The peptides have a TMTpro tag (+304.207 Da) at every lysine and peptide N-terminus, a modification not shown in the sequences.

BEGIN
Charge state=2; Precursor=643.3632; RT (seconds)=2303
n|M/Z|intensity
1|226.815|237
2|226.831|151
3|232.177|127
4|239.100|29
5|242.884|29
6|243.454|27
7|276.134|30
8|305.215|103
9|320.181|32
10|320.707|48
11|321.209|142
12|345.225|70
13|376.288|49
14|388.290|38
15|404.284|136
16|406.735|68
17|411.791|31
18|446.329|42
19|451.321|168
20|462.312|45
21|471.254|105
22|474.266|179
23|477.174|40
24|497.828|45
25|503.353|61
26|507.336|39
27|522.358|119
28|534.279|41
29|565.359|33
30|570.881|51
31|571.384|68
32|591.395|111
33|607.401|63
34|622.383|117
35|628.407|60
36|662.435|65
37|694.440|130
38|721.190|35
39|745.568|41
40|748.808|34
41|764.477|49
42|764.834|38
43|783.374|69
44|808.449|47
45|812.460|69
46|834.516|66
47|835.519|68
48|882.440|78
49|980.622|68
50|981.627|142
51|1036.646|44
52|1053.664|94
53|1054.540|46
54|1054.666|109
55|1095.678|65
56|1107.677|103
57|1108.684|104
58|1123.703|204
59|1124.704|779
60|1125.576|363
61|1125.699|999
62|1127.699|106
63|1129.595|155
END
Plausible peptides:
- VVHGDELGR (prob. 90%)
Modifications: only the fixed ones
Formula: C49[13C]7H93N15[15N]2O17
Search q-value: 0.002
Measured neutral mass: 1284.712 Da
Marked peaks: 305.215 [cleaved tag] | 345.225 [y3] | 376.288 [a1] | 404.284 [b1] | 406.735 [b5 2+] | 471.254 [b6 2+] | 474.266 [y4] | 503.353 [b2] | 783.374 [y7] | 812.460 [b5] | 882.440 [y8]

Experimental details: Proteolysis was carried out with trypsin. Spectrometer: Orbitrap Fusion Lumos.